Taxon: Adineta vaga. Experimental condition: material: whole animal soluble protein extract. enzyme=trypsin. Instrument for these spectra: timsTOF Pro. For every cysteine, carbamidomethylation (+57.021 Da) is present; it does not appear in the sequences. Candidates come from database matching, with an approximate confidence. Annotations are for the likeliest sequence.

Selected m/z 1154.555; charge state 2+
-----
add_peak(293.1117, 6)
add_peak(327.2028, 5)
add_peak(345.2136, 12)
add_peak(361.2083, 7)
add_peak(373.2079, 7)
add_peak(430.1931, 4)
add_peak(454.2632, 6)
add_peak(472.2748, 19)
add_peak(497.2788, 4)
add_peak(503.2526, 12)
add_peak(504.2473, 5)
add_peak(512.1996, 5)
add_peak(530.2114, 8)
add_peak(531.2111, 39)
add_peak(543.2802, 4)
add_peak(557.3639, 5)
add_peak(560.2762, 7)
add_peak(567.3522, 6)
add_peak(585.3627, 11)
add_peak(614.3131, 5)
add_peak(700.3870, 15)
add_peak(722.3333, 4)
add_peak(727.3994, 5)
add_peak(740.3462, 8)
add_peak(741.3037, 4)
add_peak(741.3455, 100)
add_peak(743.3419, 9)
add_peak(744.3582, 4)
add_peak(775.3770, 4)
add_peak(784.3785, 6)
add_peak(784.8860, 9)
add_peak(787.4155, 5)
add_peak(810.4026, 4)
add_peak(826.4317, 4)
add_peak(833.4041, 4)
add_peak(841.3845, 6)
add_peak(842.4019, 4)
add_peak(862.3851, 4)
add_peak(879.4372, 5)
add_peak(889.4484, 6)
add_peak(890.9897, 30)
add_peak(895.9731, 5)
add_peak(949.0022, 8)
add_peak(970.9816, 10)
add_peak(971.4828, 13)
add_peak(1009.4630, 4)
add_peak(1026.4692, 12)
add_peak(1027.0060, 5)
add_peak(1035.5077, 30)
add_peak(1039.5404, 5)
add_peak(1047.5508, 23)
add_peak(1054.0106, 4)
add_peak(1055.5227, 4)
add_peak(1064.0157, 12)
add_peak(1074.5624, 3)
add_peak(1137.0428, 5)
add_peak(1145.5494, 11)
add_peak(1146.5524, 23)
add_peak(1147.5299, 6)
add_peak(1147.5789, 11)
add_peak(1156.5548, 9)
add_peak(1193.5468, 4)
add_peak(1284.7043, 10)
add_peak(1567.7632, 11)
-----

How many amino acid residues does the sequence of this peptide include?
The peptide has 22 residues.

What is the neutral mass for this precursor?
2307.095 Da, from (m/z − 1.00728) × 2.

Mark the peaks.
531.2111 is y4+; 741.3455 is y6+; 1193.5468 is y10+; 862.3851 is y16++; 373.2079 is b4+; 472.2748 is b5+; 585.3627 is b6+; 700.3870 is b7+; 787.4155 is b8+; 1567.7632 is b16+; 784.3785 is b16++; 889.4484 is b18++; 970.9816 is b19++; 1035.5077 is b20++; 1064.0157 is b21++; 454.2632 is b5-H2O+; 567.3522 is b6-H2O+; 826.4317 is b9-H2O+; 775.3770 is b16-H2O++; 345.2136 is a4+; 557.3639 is a6+; 1145.5494 is p-H2O++; 293.1117 is int YE; 503.2526 is int PIYE; 784.8860 is b16++ M+1; 971.4828 is b19++ M+1

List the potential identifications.
TTGIVLDSGDGVTHDVPIYEGY
Reliability: high, 99%

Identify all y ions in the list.
y4, y6, y10 and y16.

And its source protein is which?
Actin (EDS130_LOCUS10977, A0A814A413, Adineta ricciae), residues 149 to 170 (other genes whose proteins hold it: 8).

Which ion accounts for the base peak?
What appears at m/z 741.3455 is y6+, namely the last 6 residues (PIYEGY), charge 1+.

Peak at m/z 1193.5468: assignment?
m/z 1193.5468 represents y10+, namely the last 10 residues (THDVPIYEGY), charge 1+.